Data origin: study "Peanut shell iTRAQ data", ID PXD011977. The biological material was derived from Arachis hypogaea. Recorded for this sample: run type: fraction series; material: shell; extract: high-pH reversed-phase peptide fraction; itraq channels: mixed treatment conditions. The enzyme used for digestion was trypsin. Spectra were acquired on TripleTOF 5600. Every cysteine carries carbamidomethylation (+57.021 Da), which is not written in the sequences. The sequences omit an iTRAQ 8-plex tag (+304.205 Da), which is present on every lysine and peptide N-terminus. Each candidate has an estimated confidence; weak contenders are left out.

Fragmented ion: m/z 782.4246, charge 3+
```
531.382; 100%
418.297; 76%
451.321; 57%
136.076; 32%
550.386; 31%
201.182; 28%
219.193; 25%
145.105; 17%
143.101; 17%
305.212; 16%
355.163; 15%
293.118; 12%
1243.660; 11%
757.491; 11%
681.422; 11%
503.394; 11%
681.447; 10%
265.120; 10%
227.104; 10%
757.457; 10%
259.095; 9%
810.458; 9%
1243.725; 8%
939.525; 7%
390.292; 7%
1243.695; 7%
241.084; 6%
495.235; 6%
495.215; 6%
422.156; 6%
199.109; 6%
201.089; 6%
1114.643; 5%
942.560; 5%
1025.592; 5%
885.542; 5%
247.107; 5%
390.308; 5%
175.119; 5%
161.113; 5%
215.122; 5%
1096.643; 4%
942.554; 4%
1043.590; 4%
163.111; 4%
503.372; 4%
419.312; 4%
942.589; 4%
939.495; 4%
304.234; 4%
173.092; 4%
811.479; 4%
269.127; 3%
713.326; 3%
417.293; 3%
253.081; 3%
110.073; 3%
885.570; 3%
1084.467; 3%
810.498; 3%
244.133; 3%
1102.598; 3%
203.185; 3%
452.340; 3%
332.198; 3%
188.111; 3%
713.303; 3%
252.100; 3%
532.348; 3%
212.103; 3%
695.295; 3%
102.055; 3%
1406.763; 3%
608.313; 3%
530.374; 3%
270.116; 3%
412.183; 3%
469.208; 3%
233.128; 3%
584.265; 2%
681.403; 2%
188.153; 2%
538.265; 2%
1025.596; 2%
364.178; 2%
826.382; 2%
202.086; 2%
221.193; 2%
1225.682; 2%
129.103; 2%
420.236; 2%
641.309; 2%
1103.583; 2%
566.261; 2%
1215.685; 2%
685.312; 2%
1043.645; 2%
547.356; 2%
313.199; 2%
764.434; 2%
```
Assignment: LLPEQGTAEYEEMVK
P(correct): 0.99
Error: +3.2 ppm
Explained intensity: 59%
Bonds covered: 13 of 14
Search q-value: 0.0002
Ions assigned:
* 531.382 = b2
* 418.297 = b1
* 451.321 = y1
* 136.076 = imm. Y
* 550.386 = y2
* 305.212 = intact tag
* 355.163 = int. PEQ
* 757.491 = b4
* 681.422 = y3
* 503.394 = a2
* 227.104 = int. PE
* 259.095 = int. EE
* 810.458 = y4
* 939.525 = y5
* 1243.695 = b9
* 241.084 = int. EE-H2O
* 422.156 = int. EYE
* 199.109 = int. PE-CO
* 201.089 = int. AE
* 1114.643 = b8
* 1025.592 = b7-H2O
* 885.542 = b5
* 390.308 = a1
* 1096.643 = b8-H2O
* 942.554 = b6
* 1043.590 = b7
* 173.092 = int. TA
* 102.055 = imm. E
* 1406.763 = b10
* 412.183 = int. PEQG
* 584.265 = int. PEQGTA
* 1225.682 = b9-H2O
* 1215.685 = a9